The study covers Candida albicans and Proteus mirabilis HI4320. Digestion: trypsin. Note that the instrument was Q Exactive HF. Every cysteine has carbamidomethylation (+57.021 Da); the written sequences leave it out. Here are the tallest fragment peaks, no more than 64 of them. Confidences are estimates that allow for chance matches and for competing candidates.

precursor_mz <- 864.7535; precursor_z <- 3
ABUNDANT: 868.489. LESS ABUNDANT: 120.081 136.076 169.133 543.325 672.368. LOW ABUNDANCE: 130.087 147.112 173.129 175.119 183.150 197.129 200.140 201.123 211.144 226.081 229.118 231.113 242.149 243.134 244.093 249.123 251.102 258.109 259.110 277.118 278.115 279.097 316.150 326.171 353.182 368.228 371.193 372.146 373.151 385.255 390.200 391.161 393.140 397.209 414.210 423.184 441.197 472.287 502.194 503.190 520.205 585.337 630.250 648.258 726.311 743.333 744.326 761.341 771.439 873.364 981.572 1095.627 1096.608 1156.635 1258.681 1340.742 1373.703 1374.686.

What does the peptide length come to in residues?
Its length is 22 residues.

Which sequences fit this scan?
EFNEQLEESIDYNLPVEASPIR, probability 99%

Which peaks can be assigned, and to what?
- y1, 175.119
- y3, 385.255
- y4, 472.287
- y5, 543.325
- y6, 672.368
- y7, 771.439
- y8, 868.489
- y9, 981.572
- y11, 1258.681
- y12, 1373.703
- b2, 277.118
- b3, 391.161
- b4, 520.205
- b5, 648.258
- b6, 761.341
- y3-NH3, 368.228
- b2-H2O, 259.110
- b3-H2O, 373.151
- b4-H2O, 502.194
- b5-H2O, 630.250
- b6-H2O, 743.333
- b6-NH3, 744.326
- b7-NH3, 873.364
- a2, 249.123
- int. PV-CO, 169.133
- int. SI-CO, 173.129
- int. LP-CO, 183.150
- int. PV, 197.129
- int. SI, 201.123
- int. LP, 211.144
- int. NE-H2O, 226.081
- int. ID, 229.118
- int. QL, 242.149
- int. LE, 243.134
- int. NE, 244.093
- int. DY-CO, 251.102
- int. EQ, 258.109
- int. YN, 278.115
- int. DY, 279.097
- int. SID, 316.150
- int. PVE, 326.171
- int. EQL-H2O, 353.182
- int. EQL, 371.193
- int. DYN, 393.140
- int. PVEA, 397.209
- immonium F, 120.081
- immonium Y, 136.076

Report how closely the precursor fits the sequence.
Theoretical m/z 864.7537; mass error -0.2 ppm.

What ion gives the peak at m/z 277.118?
The signal at m/z 277.118 is annotated b2: the first 2 residues (EF), charge 1+.

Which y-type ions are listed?
y1, y3, y4, y5, y6, y7, y8, y9, y11 and y12.